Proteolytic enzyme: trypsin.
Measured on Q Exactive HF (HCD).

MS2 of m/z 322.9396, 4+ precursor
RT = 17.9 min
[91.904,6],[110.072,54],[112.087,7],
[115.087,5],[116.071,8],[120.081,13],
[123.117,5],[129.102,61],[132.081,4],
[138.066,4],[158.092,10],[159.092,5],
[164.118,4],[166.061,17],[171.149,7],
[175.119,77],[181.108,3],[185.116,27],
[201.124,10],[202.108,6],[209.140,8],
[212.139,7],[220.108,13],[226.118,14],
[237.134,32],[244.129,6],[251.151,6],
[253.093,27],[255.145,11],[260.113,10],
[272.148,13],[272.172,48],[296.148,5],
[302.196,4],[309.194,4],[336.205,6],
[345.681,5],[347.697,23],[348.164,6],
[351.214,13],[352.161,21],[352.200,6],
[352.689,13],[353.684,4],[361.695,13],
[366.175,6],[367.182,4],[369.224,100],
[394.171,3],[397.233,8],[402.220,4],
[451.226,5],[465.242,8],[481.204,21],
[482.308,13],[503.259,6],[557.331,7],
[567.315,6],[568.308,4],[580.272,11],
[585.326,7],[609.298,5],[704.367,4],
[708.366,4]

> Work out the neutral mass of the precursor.
Mass (neutral) 1287.729 Da, computed as (m/z − 1.00728) × 4.

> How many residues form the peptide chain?
Number of residues: 11.

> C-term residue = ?
Arginine, written R.

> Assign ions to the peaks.
175.119: y1 +R, 272.172: y2 +P, 369.224: y3 +P, 185.116: y3++, 482.308: y4 +L, 336.205: b3 +VVH, 451.226: b4 +D, 226.118: b4++, 158.092: y1-NH3, 255.145: y2-NH3, 351.214: y3-H2O, 352.200: y3-NH3, 171.149: a2, 209.140: int(VH-CO), 237.134: int(VH), 244.129: int(DK), 253.093: int(HD), 352.161: int(VHD), 366.175: int(HDL), 465.242: int(VHDL), 481.204: int(HDLD), 110.072: immonium H, 112.087: immonium R-NH3

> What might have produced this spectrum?
VVHDLDKLPPR (confidence 0.98)

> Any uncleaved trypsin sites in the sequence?
1 found, after K7.

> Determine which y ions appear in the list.
y1, y2, y3 and y4.

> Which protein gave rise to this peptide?
Mitochondrial inner membrane protein OXA1L (OXA1L, Q15070), residues 348 to 358.

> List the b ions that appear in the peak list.
b3 and b4.